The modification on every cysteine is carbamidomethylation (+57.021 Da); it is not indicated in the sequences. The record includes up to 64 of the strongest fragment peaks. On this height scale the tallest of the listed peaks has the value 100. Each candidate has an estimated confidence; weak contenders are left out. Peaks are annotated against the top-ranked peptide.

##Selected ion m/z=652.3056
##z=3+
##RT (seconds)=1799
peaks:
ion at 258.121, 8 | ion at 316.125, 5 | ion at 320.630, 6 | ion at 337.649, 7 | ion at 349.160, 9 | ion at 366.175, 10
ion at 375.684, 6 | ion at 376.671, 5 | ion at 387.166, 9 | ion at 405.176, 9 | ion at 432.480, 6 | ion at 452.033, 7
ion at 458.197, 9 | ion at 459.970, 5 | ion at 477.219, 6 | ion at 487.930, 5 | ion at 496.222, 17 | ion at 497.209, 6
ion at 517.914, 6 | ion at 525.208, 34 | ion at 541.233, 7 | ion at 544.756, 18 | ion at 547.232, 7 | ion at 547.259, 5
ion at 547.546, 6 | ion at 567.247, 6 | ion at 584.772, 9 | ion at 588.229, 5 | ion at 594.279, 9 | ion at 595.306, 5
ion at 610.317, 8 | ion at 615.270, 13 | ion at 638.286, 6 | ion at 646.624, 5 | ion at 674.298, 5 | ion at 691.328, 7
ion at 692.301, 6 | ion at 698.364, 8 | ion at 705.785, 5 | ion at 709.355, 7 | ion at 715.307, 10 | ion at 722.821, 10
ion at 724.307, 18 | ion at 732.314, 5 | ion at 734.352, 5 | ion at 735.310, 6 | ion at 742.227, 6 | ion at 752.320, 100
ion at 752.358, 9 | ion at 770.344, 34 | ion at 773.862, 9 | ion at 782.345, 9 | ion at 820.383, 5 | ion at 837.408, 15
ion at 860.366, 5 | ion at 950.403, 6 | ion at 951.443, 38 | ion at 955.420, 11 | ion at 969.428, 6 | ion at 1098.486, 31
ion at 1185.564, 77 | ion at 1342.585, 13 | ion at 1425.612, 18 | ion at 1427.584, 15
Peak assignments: y10 = 1185.564, y8 = 951.443, b6 = 770.344, b4-NH3 = 525.208, y9^2+ = 544.756, y7 = 837.408, b10-NH3^2+ = 615.270, b11-H2O = 1342.585, internal HLD = 366.175, b12-NH3^2+ = 722.821, b3-H2O = 387.166, y10-NH3^2+ = 584.772, internal PHN = 349.160, internal NQNT = 458.197, b3 = 405.176, b2-H2O = 258.121, y6 = 709.355, b5-NH3 = 638.286, internal PHNQ = 477.219, y7-NH3 = 820.383, b14-H2O^2+ = 860.366, parent-NH3^3+ = 646.624, b6-H2O^2+ = 376.671, y5 = 595.306
Interpretation: QFEHLDPHNQNTFEAK [90%]
Molecular formula: C86H123N25O28 | Matched intensity: 46% | Observed mass: 1953.895 Da

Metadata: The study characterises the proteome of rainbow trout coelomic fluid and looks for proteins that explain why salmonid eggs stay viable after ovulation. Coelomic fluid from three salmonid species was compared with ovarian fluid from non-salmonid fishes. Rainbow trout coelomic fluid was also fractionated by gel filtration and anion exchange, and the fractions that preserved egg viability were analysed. Proteolysis: trypsin. Instrument = timsTOF Pro.